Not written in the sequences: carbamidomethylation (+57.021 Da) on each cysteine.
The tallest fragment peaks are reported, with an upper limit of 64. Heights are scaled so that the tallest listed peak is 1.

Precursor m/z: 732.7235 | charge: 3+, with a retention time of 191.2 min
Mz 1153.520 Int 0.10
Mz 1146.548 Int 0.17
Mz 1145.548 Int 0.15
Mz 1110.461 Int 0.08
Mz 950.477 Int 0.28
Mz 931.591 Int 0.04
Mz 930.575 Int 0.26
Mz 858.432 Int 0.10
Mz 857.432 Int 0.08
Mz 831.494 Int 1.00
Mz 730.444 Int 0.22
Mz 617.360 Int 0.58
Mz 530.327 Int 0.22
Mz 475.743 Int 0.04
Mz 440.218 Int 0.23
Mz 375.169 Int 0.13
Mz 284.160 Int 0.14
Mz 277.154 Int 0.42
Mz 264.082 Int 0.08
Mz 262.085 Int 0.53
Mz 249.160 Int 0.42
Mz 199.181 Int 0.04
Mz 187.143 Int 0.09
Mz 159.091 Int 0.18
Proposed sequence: LYYLADGDAGNLVTISGAGVVK (prob. 90%)
Mods: none
Bonds covered: 8 of 21
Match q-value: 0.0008
Organism: Pseudomonas putida
Identified fragments: {"530.327": "y6", "617.360": "y7", "730.444": "y8", "831.494": "y9", "930.575": "y10", "277.154": "b2", "440.218": "b3", "1153.520": "b11", "249.160": "a2"}

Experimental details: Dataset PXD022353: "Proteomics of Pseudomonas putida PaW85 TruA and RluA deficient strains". organism=Pseudomonas putida KT2440. The sample: strain: PaW85 (KT2440 isogenic); material: whole cells; genotype: wild type; medium: M9 glucose + casamino acids; time: mid-log phase. Enzyme: trypsin. Instrument | LTQ Orbitrap XL.